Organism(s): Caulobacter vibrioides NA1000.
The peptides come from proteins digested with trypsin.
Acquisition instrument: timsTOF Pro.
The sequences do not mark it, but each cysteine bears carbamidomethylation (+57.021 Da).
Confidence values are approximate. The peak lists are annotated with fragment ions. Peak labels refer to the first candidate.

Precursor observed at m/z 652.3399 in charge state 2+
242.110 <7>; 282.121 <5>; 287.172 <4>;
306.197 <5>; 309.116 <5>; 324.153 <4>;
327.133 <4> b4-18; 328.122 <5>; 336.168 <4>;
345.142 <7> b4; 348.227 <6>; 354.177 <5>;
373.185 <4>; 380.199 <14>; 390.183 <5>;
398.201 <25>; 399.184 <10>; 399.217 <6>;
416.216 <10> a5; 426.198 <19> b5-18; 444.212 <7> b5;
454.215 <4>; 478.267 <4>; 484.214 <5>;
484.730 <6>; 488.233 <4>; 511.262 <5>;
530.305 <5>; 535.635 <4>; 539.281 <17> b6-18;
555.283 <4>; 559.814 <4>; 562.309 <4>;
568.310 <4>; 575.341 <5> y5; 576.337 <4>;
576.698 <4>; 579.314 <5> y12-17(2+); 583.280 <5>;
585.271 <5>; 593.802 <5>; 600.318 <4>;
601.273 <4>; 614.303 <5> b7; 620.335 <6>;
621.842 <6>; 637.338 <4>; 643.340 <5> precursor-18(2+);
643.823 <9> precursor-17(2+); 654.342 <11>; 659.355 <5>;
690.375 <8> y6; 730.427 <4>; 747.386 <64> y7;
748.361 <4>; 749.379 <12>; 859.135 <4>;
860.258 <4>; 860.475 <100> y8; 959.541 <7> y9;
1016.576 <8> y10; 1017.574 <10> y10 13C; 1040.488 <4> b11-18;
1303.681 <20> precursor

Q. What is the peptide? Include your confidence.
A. EGTGVLGDEVTVK (very high, 99%)

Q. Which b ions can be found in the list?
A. b4, b5 and b7.